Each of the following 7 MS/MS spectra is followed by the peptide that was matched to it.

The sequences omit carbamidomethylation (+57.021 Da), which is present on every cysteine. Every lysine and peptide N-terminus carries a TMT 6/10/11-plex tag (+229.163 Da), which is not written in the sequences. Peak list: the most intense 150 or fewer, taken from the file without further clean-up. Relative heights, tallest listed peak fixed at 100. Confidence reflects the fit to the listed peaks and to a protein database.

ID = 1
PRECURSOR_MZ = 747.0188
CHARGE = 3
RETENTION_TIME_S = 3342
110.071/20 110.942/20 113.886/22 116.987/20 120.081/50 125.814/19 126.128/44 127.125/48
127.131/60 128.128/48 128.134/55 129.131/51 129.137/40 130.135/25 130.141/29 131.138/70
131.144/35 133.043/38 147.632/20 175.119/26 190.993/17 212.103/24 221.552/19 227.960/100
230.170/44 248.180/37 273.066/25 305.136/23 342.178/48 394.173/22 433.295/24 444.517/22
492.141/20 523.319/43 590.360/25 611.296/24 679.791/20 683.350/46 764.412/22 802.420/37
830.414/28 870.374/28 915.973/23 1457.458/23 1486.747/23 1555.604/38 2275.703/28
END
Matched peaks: 175.119 y1 | 611.296 y4 | 870.374 y7 | 523.319 b3 | 683.350 b4 | 342.178 b4^2 | 830.414 b5 | 802.420 a5 | 110.071 imm(H) | 120.081 imm(F) | 133.043 imm(C(cam)) | 230.170 whole tag | 126.128 reporter ion | 127.125 reporter ion | 127.131 reporter ion | 128.128 reporter ion | 128.134 reporter ion | 129.131 reporter ion | 129.137 reporter ion | 130.135 reporter ion | 130.141 reporter ion | 131.138 reporter ion | 131.144 reporter ion
Likeliest peptide: HGVCFQPNAQGSDYLCR picked at isotope +1 90%

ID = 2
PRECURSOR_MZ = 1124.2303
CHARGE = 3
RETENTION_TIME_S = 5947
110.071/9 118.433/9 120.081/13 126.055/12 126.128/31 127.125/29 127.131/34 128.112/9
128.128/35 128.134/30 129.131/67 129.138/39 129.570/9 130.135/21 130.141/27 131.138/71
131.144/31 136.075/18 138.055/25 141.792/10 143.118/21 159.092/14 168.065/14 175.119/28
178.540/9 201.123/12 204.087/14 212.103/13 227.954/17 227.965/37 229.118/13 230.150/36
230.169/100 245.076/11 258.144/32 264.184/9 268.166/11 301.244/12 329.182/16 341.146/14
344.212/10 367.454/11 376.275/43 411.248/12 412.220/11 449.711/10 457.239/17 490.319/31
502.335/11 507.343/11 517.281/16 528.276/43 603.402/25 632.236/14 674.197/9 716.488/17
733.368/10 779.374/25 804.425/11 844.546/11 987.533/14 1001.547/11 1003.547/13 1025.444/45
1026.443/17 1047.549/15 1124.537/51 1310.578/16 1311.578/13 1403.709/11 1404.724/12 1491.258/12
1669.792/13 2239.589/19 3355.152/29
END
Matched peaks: 376.275 y1 | 490.319 y2 | 603.402 y3 | 716.488 y4 | 844.546 y6 | 517.281 b3 | 779.374 b5 | 1025.444 b7 | 1310.578 b10 | 120.081 imm(F) | 230.169 whole tag | 126.128 reporter ion | 127.125 reporter ion | 127.131 reporter ion | 128.128 reporter ion | 128.134 reporter ion | 129.131 reporter ion | 129.138 reporter ion | 130.135 reporter ion | 130.141 reporter ion | 131.138 reporter ion | 131.144 reporter ion | 1026.443 b7 iso1 | 1311.578 b10 iso1
Likeliest peptide: SEAFDMDVGEITESQNLDSDLGALINK picked at isotope +1 85%

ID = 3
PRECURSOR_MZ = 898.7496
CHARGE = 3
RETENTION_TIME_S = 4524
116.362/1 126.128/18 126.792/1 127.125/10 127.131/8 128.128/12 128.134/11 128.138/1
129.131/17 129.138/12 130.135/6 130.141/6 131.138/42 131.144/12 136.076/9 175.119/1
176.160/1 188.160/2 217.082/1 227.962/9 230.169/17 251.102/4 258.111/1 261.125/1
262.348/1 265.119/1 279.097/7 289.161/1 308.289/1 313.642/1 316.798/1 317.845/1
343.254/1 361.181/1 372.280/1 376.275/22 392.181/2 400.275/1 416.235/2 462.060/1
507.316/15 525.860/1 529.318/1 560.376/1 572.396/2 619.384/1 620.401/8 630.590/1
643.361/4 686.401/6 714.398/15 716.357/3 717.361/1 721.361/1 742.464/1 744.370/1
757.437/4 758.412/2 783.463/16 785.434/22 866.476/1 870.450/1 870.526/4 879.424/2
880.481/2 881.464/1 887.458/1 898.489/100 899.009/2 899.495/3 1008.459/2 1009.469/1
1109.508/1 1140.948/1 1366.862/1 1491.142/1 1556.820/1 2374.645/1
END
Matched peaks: 175.119 y1 | 289.161 y2 | 758.412 y6 | 887.458 y7 | 416.235 b2 | 716.357 b4 | 879.424 b5 | 1008.459 b6 | 1109.508 b7 | 136.076 imm(Y) | 230.169 whole tag | 126.128 reporter ion | 127.125 reporter ion | 127.131 reporter ion | 128.128 reporter ion | 128.134 reporter ion | 128.138 reporter ion | 129.131 reporter ion | 129.138 reporter ion | 130.135 reporter ion | 130.141 reporter ion | 131.138 reporter ion | 131.144 reporter ion | 717.361 b4 iso1 | 1009.469 b6 iso1
Likeliest peptide: GEWNYETYNEYQELNELNR picked at isotope +1 85%

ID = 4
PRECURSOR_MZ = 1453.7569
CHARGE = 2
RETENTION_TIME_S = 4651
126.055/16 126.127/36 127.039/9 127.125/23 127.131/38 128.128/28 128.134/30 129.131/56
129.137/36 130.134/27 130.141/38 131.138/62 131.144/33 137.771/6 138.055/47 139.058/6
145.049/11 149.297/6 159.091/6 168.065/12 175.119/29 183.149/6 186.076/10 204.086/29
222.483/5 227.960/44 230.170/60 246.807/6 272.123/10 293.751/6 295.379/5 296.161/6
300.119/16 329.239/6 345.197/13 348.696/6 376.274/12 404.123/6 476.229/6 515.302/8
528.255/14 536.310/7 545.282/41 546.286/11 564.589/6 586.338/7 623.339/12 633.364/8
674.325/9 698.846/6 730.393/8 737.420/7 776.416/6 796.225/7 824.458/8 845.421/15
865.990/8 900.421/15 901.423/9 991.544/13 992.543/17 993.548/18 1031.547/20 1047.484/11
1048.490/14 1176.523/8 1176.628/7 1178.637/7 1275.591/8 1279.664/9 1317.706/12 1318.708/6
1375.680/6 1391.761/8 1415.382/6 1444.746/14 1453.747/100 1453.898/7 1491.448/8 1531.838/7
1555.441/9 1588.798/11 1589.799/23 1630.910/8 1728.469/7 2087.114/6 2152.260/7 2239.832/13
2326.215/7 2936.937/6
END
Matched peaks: 175.119 y1 | 545.282 y4 | 674.325 y5 | 900.421 y7 | 1047.484 y8 | 1176.523 y9 | 1275.591 y10 | 1588.798 y13 | 329.239 b1 | 515.302 b3 | 730.393 b5 | 845.421 b6 | 1317.706 b8 | 1531.838 b10 | 1630.910 b11 | 528.255 y4-17 | 1444.746 p-17^2 | 159.091 imm(W) | 230.170 whole tag | 126.127 reporter ion | 127.125 reporter ion | 127.131 reporter ion | 128.128 reporter ion | 128.134 reporter ion | 129.131 reporter ion | 129.137 reporter ion | 130.134 reporter ion | 130.141 reporter ion | 131.138 reporter ion | 131.144 reporter ion | 546.286 y4 iso1 | 901.423 y7 iso1 | 1048.490 y8 iso1 | 1318.708 b8 iso1 | 1589.799 y13 iso1
Likeliest peptide: VGESQDKDTLVVEFPEEPSWR picked at isotope +1 99%

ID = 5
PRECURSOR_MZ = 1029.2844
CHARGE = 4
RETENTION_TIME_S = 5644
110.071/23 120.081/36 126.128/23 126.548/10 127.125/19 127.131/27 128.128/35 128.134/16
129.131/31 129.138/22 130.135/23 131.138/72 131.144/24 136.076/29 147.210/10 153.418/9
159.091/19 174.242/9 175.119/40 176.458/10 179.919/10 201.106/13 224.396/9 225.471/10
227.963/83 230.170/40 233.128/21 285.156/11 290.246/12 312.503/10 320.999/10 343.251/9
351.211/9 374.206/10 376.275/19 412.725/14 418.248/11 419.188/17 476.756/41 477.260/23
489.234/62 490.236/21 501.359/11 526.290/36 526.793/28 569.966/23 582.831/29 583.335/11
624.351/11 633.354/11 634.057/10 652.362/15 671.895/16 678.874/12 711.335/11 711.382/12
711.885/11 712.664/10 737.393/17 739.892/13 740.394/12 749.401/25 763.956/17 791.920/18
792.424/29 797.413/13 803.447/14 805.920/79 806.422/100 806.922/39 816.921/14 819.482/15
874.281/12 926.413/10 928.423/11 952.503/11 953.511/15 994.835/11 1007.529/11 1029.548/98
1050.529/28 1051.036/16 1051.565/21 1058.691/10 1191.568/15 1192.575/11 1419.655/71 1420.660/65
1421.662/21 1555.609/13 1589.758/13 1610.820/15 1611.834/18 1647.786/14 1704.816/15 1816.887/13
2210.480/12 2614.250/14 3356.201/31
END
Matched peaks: 175.119 y1 | 419.188 y3 | 1191.568 y10 | 1419.655 y12 | 1589.758 y14 | 1816.887 y17 | 418.248 b2 | 652.362 b4 | 412.725 b6^2 | 952.503 b7 | 476.756 b7^2 | 1051.565 b8 | 526.290 b8^2 | 582.831 b9^2 | 633.354 b10^2 | 1610.820 b14 | 805.920 b14^2 | 624.351 b10-18^2 | 711.382 b12-18^2 | 739.892 b13-18^2 | 797.413 b14-17^2 | 285.156 internal IGGG | 374.206 internal PYL | 489.234 internal PYLD | 110.071 imm(H) | 136.076 imm(Y) | 230.170 whole tag | 126.128 reporter ion | 127.125 reporter ion | 127.131 reporter ion | 128.128 reporter ion | 128.134 reporter ion | 129.131 reporter ion | 129.138 reporter ion | 130.135 reporter ion | 131.138 reporter ion | 131.144 reporter ion | 477.260 b7^2 iso1 | 490.236 internal PYLD iso1 | 526.793 b8^2 iso1 | 583.335 b9^2 iso1 | 711.885 b12-18^2 iso1 | 740.394 b13-18^2 iso1 | 806.422 b14^2 iso1 | 806.922 b14^2 iso2 | 953.511 b7 iso1 | 1192.575 y10 iso1 | 1420.660 y12 iso1 | 1421.662 y12 iso2 | 1611.834 b14 iso1
Likeliest peptide: TSPHTAQVITSSGNPYLDVVIGGGLPMGSICLIEEDR picked at isotope +1 85%

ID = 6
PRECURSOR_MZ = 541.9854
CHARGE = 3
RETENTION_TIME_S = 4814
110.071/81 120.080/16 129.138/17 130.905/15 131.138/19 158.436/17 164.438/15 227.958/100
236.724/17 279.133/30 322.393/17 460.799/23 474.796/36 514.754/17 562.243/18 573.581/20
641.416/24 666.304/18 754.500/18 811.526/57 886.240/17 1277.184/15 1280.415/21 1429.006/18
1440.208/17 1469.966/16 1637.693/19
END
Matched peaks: 279.133 y2 | 641.416 b5 | 754.500 b6 | 811.526 b7 | 474.796 b8^2 | 110.071 imm(H) | 129.138 reporter ion | 131.138 reporter ion
Likeliest peptide: LAVGAIGHLANVPY 85%

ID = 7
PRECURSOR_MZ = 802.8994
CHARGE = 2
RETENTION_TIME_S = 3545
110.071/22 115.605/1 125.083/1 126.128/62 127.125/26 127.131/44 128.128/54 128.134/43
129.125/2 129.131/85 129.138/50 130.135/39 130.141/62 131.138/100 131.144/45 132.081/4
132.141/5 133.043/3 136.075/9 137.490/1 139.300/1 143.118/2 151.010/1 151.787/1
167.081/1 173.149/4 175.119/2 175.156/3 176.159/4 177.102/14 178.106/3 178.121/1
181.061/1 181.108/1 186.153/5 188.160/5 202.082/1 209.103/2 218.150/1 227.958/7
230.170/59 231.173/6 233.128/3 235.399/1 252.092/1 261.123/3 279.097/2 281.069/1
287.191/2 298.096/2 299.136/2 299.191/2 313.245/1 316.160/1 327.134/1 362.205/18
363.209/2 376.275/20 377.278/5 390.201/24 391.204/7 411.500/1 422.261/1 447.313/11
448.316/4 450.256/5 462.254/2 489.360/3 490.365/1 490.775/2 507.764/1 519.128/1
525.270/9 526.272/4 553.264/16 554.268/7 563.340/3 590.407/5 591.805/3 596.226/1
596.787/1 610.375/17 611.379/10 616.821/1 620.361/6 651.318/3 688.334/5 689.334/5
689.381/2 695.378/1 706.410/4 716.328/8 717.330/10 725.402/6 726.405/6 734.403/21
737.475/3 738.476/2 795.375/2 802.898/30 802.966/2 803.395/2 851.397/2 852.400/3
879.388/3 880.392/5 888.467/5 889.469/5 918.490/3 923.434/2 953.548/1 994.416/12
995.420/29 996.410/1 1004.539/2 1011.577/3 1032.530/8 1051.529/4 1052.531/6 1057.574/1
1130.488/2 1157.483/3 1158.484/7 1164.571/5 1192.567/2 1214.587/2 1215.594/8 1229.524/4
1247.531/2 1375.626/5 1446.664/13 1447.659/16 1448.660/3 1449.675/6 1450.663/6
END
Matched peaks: 376.275 y1 | 447.313 y2 | 610.375 y3 | 725.402 y4 | 888.467 y5 | 1051.529 y6 | 1214.587 y7 | 390.201 b1 | 553.264 b2 | 716.328 b3 | 879.388 b4 | 994.416 b5 | 1157.483 b6 | 362.205 a1 | 525.270 a2 | 688.334 a3 | 851.397 a4 | 133.043 imm(C(cam)) | 136.075 imm(Y) | 230.170 whole tag | 126.128 reporter ion | 127.125 reporter ion | 127.131 reporter ion | 128.128 reporter ion | 128.134 reporter ion | 129.125 reporter ion | 129.131 reporter ion | 129.138 reporter ion | 130.135 reporter ion | 130.141 reporter ion | 131.138 reporter ion | 131.144 reporter ion | 132.141 reporter ion iso1 | 231.173 whole tag iso1 | 363.209 a1 iso1 | 377.278 y1 iso1 | 391.204 b1 iso1 | 448.316 y2 iso1 | 526.272 a2 iso1 | 554.268 b2 iso1 | 611.379 y3 iso1 | 689.334 a3 iso1 | 717.330 b3 iso1 | 726.405 y4 iso1 | 852.400 a4 iso1 | 880.392 b4 iso1 | 889.469 y5 iso1 | 995.420 b5 iso1 | 1052.531 y6 iso1 | 1158.484 b6 iso1 | 1215.594 y7 iso1
Likeliest peptide: CYYYDYAK picked at isotope +1 99%

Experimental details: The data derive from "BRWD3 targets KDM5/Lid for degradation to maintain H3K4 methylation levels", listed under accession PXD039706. The biological source of the sample is Drosophila melanogaster. Recorded for this sample: material: embryos; time: 18-24 h after egg laying; extract: anti-HA immunoprecipitation; mixed conditions: BRWD3-HA IP and Oregon-R control IP, 3 replicates each. The protein sample was treated with trypsin for digestion. Spectra were acquired by HCD fragmentation; the instrument was Orbitrap Fusion.